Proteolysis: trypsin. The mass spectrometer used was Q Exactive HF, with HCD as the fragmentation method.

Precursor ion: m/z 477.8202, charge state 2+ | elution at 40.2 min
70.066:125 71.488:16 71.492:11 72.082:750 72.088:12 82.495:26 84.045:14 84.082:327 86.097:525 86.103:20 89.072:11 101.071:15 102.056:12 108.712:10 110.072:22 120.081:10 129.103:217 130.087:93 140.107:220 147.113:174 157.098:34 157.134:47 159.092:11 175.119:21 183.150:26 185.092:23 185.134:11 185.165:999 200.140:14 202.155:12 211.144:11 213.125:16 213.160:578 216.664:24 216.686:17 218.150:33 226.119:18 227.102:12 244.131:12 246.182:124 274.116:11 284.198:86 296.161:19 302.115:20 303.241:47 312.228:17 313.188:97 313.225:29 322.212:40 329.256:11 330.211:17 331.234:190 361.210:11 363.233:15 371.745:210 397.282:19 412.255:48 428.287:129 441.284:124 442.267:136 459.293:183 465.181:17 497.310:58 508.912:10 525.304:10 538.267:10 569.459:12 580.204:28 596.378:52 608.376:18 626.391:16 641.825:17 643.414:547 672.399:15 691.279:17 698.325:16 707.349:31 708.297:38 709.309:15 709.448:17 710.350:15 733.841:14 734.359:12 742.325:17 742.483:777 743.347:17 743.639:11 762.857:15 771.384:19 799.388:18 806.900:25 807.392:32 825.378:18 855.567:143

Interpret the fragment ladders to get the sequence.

The 2+ precursor at m/z 477.8202 corresponds to a neutral mass of 953.626 Da.

y series (read from the C-terminus; start 19.018, water plus a proton):
y1 147.113: +128.095 = K
y? 331.234: +184.121 = a gap that fits A + L/I (order open)
y? 459.293: +128.059 = Q
y? 643.414: +184.121 = a gap that fits A + L/I (order open)
y? 742.483: +99.069 = V
y? 855.567: +113.084 = L/I
From the final y ion to the whole peptide (MH+): 99.07 = V

b series, reading in from the N-terminus, initial value a proton (1.007):
b2 213.160: +212.153 = a gap that fits L/I + V (order open)
b3 312.228: +99.068 = V

So far the sequence reads VLV(184.121 Da)Q(184.121 Da)K, with masses in place of the unread parts. Each L may be isoleucine.

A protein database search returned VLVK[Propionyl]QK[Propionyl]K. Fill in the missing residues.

- K[Propionyl]: calculated 184.121, observed 184.121
- K[Propionyl]: calculated 184.121, observed 184.121
Calculated mass 953.627 Da; observed 953.626 Da.

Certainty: 90%
Peaks accounted for:
- a2, 185.165
- y5, 742.483
- immonium V, 72.082
- b2, 213.160
- y4, 643.414
- immonium L/I, 86.097
- immonium K-NH3, 84.082
- y1-H2O, 129.103
- y5++, 371.745
- y2, 331.234
- y3, 459.293
- y1, 147.113
- y6, 855.567
- y3-NH3, 442.267
- y6++, 428.287
- y3-H2O, 441.284
- internal K[Propionyl]Q, 313.188
- y1-NH3, 130.087
- internal VK[Propionyl], 284.198
- internal K[Propionyl]QK[Propionyl], 497.310
- internal VK[Propionyl]QK[Propionyl], 596.378
- internal VK[Propionyl]Q, 412.255
- y4++, 322.212
- y2-H2O, 313.225
- internal LVK[Propionyl], 397.282
- b3, 312.228
- y4-NH3, 626.391
- immonium Q, 101.071
- y5-NH3++, 363.233
- immonium Q-NH3, 84.045